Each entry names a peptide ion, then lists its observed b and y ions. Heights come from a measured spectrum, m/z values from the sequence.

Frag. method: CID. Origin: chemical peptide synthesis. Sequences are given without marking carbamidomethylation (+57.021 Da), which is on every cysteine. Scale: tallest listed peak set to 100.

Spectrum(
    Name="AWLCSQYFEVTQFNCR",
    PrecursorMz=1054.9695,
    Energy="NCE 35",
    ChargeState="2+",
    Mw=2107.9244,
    peak_list={335.150: (4, "y2"), 371.208: (2, "b3"), 449.193: (13, "y3"), 527.243: (1, "y8²⁺"), 531.238: (4, "b4"), 596.261: (42, "y4"), 618.270: (1, "b5"), 682.309: (1, "y10²⁺"), 724.320: (28, "y5"), 746.329: (7, "b6"), 746.338: (7, "y11²⁺"), 825.367: (100, "y6"), 869.869: (8, "y13²⁺"), 909.392: (23, "b7"), 924.436: (38, "y7"), 926.411: (26, "y14²⁺"), 1019.451: (6, "y15²⁺"), 1056.461: (1, "b8"), 1185.503: (16, "b9"), 1200.547: (34, "y9"), 1284.572: (44, "b10"), 1363.610: (22, "y10"), 1385.620: (14, "b11"), 1491.669: (6, "y11"), 1513.678: (13, "b12"), 1578.701: (11, "y12"), 1660.746: (11, "b13"), 1738.731: (6, "y13"), 1774.789: (5, "b14"), 1851.815: (1, "y14"), 1934.820: (2, "b15")}
)

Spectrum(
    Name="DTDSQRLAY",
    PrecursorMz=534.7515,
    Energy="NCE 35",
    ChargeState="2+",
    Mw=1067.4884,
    peak_list={182.081: (31, "y1"), 217.082: (4, "b2"), 253.118: (11, "y2"), 261.655: (1, "y4²⁺"), 332.109: (2, "b3"), 352.154: (1, "b6²⁺"), 366.202: (4, "y3"), 369.201: (1, "y6²⁺"), 408.696: (1, "b7²⁺"), 419.141: (2, "b4"), 426.714: (3, "y7²⁺"), 444.215: (100, "b8²⁺"), 477.238: (4, "y8²⁺"), 522.303: (7, "y4"), 547.199: (1, "b5"), 650.362: (4, "y5"), 703.301: (6, "b6"), 737.394: (4, "y6"), 816.385: (19, "b7"), 852.421: (9, "y7"), 887.422: (63, "b8")}
)

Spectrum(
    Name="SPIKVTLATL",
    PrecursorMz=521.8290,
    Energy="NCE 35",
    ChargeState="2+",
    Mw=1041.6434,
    peak_list={233.150: (37, "y2"), 263.173: (1, "b5²⁺"), 298.176: (9, "b3"), 304.187: (7, "y3"), 313.697: (1, "b6²⁺"), 370.239: (3, "b7²⁺"), 405.758: (6, "b8²⁺"), 417.271: (8, "y4"), 426.271: (9, "b4"), 456.282: (100, "b9²⁺"), 478.313: (7, "y9²⁺"), 525.340: (8, "b5"), 617.387: (4, "y6"), 626.387: (30, "b6"), 739.471: (35, "b7"), 745.482: (10, "y7"), 810.508: (73, "b8"), 858.566: (7, "y8"), 911.556: (29, "b9"), 955.619: (1, "y9")}
)

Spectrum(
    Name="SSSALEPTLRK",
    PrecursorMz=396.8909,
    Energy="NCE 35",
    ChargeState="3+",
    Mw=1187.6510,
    peak_list={147.113: (6, "y1"), 152.111: (1, "y2²⁺"), 175.071: (10, "b2"), 259.176: (1, "y4²⁺"), 262.103: (2, "b3"), 303.214: (1, "y2"), 307.703: (7, "y5²⁺"), 333.140: (48, "b4"), 372.224: (2, "y6²⁺"), 416.298: (4, "y3"), 428.766: (8, "y7²⁺"), 446.225: (2, "b5"), 464.285: (12, "y8²⁺"), 507.801: (100, "y9²⁺"), 517.346: (1, "y4"), 521.780: (2, "b10²⁺"), 551.317: (10, "y10²⁺"), 575.267: (1, "b6"), 614.398: (1, "y5"), 672.320: (1, "b7"), 743.441: (1, "y6"), 773.368: (1, "b8"), 856.525: (1, "y7"), 927.562: (1, "y8")}
)

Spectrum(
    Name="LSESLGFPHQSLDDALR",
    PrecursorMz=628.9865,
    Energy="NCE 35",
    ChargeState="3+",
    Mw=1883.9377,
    peak_list={175.119: (1, "y1"), 180.124: (1, "y3²⁺"), 201.123: (2, "b2"), 288.203: (1, "y2"), 295.151: (1, "y5²⁺"), 330.166: (1, "b3"), 359.240: (1, "y3"), 395.209: (1, "y7²⁺"), 417.198: (3, "b4"), 459.238: (3, "y8²⁺"), 474.267: (2, "y4"), 527.767: (7, "y9²⁺"), 530.282: (9, "b5"), 548.775: (1, "b10²⁺"), 576.294: (40, "y10²⁺"), 587.304: (3, "b6"), 589.294: (3, "y5"), 592.291: (2, "b11²⁺"), 648.833: (1, "b12²⁺"), 649.828: (16, "y11²⁺"), 678.339: (100, "y12²⁺"), 702.378: (1, "y6"), 706.346: (1, "b13²⁺"), 734.881: (12, "y13²⁺"), 763.860: (1, "b14²⁺"), 778.397: (35, "y14²⁺"), 789.410: (2, "y7"), 799.378: (1, "b15²⁺"), 831.425: (1, "b8"), 842.918: (47, "y15²⁺"), 855.920: (1, "b16²⁺"), 886.434: (21, "y16²⁺"), 917.469: (3, "y8"), 968.484: (1, "b9"), 1054.528: (1, "y9"), 1151.580: (1, "y10"), 1296.658: (1, "b12"), 1298.649: (1, "y11"), 1355.670: (1, "y12")}
)

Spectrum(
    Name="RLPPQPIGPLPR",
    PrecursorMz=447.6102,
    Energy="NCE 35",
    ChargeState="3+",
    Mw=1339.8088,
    peak_list={175.119: (1, "y1"), 184.126: (2, "b3²⁺"), 193.132: (1, "y3²⁺"), 232.653: (3, "b4²⁺"), 241.658: (10, "y4²⁺"), 270.169: (9, "y5²⁺"), 270.192: (9, "b2"), 272.172: (2, "y2"), 296.682: (40, "b5²⁺"), 345.208: (11, "b6²⁺"), 367.245: (5, "b3"), 375.237: (100, "y7²⁺"), 385.256: (2, "y3"), 401.750: (59, "b7²⁺"), 430.261: (42, "b8²⁺"), 439.266: (5, "y8²⁺"), 464.298: (1, "b4"), 482.309: (27, "y4"), 487.793: (1, "y9²⁺"), 535.329: (2, "b10²⁺"), 536.319: (3, "y10²⁺"), 539.330: (42, "y5"), 592.357: (50, "b5"), 652.414: (3, "y6"), 689.409: (1, "b6"), 749.467: (31, "y7"), 802.493: (1, "b7"), 859.515: (2, "b8"), 877.525: (1, "y8")}
)

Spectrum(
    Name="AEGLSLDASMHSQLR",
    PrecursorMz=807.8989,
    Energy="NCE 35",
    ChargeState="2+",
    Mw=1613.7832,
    peak_list={258.108: (6, "b3"), 288.203: (11, "y2"), 371.193: (1, "b4"), 416.262: (1, "y3"), 458.225: (16, "b5"), 465.235: (3, "y8²⁺"), 503.294: (2, "y4"), 522.748: (8, "y9²⁺"), 571.309: (6, "b6"), 579.290: (12, "y10²⁺"), 600.272: (6, "b12²⁺"), 622.806: (4, "y11²⁺"), 640.353: (3, "y5"), 664.301: (5, "b13²⁺"), 679.348: (22, "y12²⁺"), 686.336: (39, "b7"), 707.859: (4, "y13²⁺"), 720.843: (6, "b14²⁺"), 757.373: (20, "b8"), 771.393: (11, "y6"), 772.380: (13, "y14²⁺"), 844.405: (1, "b9"), 858.425: (85, "y7"), 929.462: (100, "y8"), 975.445: (1, "b10"), 1044.489: (4, "y9"), 1112.504: (1, "b11"), 1157.573: (47, "y10"), 1199.536: (2, "b12"), 1244.605: (1, "y11"), 1327.595: (1, "b13"), 1357.689: (13, "y12"), 1414.711: (1, "y13"), 1440.679: (1, "b14")}
)

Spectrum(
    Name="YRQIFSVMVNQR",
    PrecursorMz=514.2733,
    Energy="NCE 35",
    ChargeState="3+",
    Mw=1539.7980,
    peak_list={152.092: (1, "y2²⁺"), 175.119: (6, "y1"), 209.114: (2, "y3²⁺"), 258.648: (8, "y4²⁺"), 281.161: (2, "b4²⁺"), 303.178: (12, "y2"), 320.172: (2, "b2"), 324.168: (44, "y5²⁺"), 354.695: (16, "b5²⁺"), 373.703: (19, "y6²⁺"), 398.211: (10, "b6²⁺"), 417.219: (91, "y7²⁺"), 417.220: (91, "y3"), 447.745: (72, "b7²⁺"), 448.230: (24, "b3"), 490.753: (17, "y8²⁺"), 516.289: (2, "y4"), 547.295: (1, "y9²⁺"), 561.314: (8, "b4"), 562.800: (45, "b9²⁺"), 611.324: (2, "y10²⁺"), 619.821: (15, "b10²⁺"), 647.329: (100, "y5"), 683.850: (6, "b11²⁺"), 689.375: (3, "y11²⁺"), 708.383: (11, "b5"), 746.398: (7, "y6"), 795.415: (13, "b6"), 833.430: (12, "y7"), 894.483: (30, "b7"), 980.498: (1, "y8"), 1025.524: (5, "b8"), 1124.592: (1, "b9")}
)

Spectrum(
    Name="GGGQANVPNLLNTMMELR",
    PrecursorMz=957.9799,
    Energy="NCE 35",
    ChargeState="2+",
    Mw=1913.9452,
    peak_list={288.203: (1, "y2"), 300.130: (1, "b4"), 371.167: (1, "b5"), 417.246: (2, "y3"), 485.210: (1, "b6"), 548.286: (3, "y4"), 584.279: (13, "b7"), 666.344: (3, "y11²⁺"), 679.327: (3, "y5"), 681.331: (1, "b8"), 772.900: (1, "y13²⁺"), 780.374: (5, "y6"), 795.374: (3, "b9"), 808.418: (2, "y14²⁺"), 872.448: (2, "y15²⁺"), 894.417: (12, "y7"), 900.958: (2, "y16²⁺"), 908.458: (4, "b10"), 929.469: (7, "y17²⁺"), 1007.501: (8, "y8"), 1021.543: (5, "b11"), 1120.585: (3, "y9"), 1135.585: (2, "b12"), 1234.628: (2, "y10"), 1236.633: (2, "b13"), 1331.681: (100, "y11"), 1367.674: (2, "b14"), 1430.749: (6, "y12"), 1498.714: (1, "b15"), 1544.792: (3, "y13"), 1615.829: (1, "y14"), 1627.757: (1, "b16"), 1740.841: (1, "b17")}
)